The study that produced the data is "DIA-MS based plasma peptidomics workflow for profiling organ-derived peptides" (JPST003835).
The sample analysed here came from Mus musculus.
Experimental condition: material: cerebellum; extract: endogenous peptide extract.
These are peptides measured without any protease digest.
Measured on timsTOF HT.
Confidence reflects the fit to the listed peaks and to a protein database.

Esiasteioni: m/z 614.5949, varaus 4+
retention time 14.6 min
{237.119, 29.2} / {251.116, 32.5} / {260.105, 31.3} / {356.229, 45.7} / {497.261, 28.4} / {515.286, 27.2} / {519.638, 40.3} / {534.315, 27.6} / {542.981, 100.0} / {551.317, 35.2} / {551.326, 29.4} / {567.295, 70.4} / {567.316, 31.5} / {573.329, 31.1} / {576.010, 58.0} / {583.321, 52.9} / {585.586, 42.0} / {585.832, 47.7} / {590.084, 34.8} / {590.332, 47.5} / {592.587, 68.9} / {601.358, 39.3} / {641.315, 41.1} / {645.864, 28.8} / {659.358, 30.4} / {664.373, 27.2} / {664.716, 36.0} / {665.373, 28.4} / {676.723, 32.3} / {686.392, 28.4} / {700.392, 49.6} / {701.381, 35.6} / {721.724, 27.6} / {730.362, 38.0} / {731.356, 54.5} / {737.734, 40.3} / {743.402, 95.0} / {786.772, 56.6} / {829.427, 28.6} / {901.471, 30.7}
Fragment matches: 237.119 -> y(2) | 567.295 -> y(5) | 730.362 -> y(6) | 829.427 -> y(7) | 743.402 -> y(19)^3+ | 356.229 -> b(3) | 585.832 -> b(10)^2+ | 542.981 -> b(14)^3+ | 576.010 -> b(15)^3+ | 583.321 -> b(5)-17
Top hit: VKQMIKAQKDKEKAVYAKMFA (very likely, 90%)
PTMs: none | From protein: Peptidyl-prolyl cis-trans isomerase D (Ppid, Q9CR16) | Species: Mus musculus | Measured neutral mass: 2454.350 Da | Residues whose order the peaks leave open: V1-K2, M4-D10, K11-A14, A17-M19, F20-A21